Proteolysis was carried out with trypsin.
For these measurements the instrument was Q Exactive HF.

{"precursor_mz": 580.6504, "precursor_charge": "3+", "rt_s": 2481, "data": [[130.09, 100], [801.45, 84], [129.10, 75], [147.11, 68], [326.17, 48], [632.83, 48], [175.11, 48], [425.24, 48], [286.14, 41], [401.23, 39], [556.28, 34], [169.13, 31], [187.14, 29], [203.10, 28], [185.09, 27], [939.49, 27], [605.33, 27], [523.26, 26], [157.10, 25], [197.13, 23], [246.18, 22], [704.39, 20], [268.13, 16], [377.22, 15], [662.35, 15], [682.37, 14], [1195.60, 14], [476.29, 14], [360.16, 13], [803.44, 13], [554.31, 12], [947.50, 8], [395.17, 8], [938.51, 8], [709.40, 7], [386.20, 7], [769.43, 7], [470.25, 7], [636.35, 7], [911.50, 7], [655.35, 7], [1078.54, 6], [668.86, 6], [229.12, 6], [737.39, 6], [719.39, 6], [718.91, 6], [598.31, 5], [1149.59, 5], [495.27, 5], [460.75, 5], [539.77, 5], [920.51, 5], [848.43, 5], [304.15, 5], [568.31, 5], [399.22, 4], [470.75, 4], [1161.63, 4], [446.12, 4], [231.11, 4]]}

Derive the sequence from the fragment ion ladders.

Precursor neutral mass is 1738.929 Da (m/z 580.6504, charge state 3+).

y-ion series, C-terminus onward, starting at 19.018 (water plus a proton):
y1 147.11: +128.09 = K
y2 246.18: +99.07 = V
y3 377.22: +131.04 = M
y4 476.29: +99.07 = V
y5 605.33: +129.04 = E
y6 704.39: +99.06 = V
y7 801.45: +97.06 = P
y8 938.51: +137.06 = H
y(n) 1195.60: +257.09 = tentatively C(+57.02) + P, or E + Q, order unknown
Mass difference, last y ion to MH+: 544.34 = unidentified residues

b series, read from the N-terminus, beginning at a proton (1.007):
b2 203.10: +202.09 = tentatively A + M, or T + T, order unknown
b3 304.15: +101.05 = T
b(n) 939.49: +635.34 = unidentified residues

Between the cleavages of b 304.15 and y 1195.60, by the precursor mass: 241.19 = tentatively K + L/I, order unknown

Result: [202.09 Da]T[241.19 Da][257.09 Da]HPVEVMVK, incomplete where a mass is shown.

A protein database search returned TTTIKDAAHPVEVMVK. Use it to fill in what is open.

202.09 Da is TT, whose residues add up to 202.095.
241.19 Da is IK, whose residues add up to 241.179.
257.09 Da is DAA, whose residues add up to 257.101.
The whole peptide comes to 1738.929 Da, against 1738.929 measured.

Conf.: 0.99
Ions assigned:
* 147.11 = y1
* 246.18 = y2
* 377.22 = y3
* 476.29 = y4
* 605.33 = y5
* 704.39 = y6
* 801.45 = y7
* 401.23 = y7²⁺
* 938.51 = y8
* 1195.60 = y11
* 598.31 = y11²⁺
* 662.35 = y12²⁺
* 718.91 = y13²⁺
* 769.43 = y14²⁺
* 203.10 = b2
* 304.15 = b3
* 939.49 = b9
* 470.25 = b9²⁺
* 568.31 = b11²⁺
* 632.83 = b12²⁺
* 682.37 = b13²⁺
* 129.10 = y1-H2O
* 130.09 = y1-NH3
* 920.51 = y8-H2O
* 460.75 = y8-H2O²⁺
* 185.09 = b2-H2O
* 286.14 = b3-H2O
* 399.22 = b4-H2O
* 175.11 = a2
* 911.50 = a9
* 169.13 = internal-PV-CO
* 197.13 = internal-PV
* 229.12 = internal-VE
* 231.11 = internal-VM
* 326.17 = internal-PVE
* 360.16 = internal-EVM
* 386.20 = internal-KDAA
* 395.17 = internal-DAAH
* 425.24 = internal-PVEV
* 556.28 = internal-PVEVM
* 655.35 = internal-PVEVMV